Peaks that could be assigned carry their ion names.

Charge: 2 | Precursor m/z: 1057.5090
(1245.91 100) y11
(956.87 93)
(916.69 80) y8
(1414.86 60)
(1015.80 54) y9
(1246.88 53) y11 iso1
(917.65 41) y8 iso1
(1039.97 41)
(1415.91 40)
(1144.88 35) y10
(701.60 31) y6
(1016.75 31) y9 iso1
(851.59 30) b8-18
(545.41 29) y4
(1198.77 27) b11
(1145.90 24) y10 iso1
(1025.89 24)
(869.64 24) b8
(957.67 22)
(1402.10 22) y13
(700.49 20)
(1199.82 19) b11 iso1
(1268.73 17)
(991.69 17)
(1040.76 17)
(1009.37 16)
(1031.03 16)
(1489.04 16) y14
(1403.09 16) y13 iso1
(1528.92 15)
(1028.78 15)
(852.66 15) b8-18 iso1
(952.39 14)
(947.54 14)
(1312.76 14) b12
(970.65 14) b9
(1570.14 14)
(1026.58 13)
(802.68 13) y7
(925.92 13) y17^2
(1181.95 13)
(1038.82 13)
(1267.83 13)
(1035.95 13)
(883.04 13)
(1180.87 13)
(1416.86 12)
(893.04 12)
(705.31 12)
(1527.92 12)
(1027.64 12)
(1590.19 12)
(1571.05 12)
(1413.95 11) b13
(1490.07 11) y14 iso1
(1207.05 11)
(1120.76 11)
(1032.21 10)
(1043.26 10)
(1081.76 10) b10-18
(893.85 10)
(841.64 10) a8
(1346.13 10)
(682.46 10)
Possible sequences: {"TYMETSGVTEVNTGVLEQR": "almost certain"}
Modified residues: none
Mass error: +1.7 ppm
Explained intensity: 52%
Neutral mass: 2113.003 Da
Order taken from the database: T1-Y2, M3-T5, G7-V8, G14-V15, L16-R19

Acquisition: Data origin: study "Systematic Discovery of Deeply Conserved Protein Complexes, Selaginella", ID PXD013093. Derived from Selaginella moellendorffii. The sample: run type: fraction series; material: green tissue; extract: native protein extract, size exclusion chromatography; fraction: SEC fraction 20. For digestion, trypsin was used. Instrument | Orbitrap Fusion Lumos. Fragment m/z values are accurate only to about 0.5.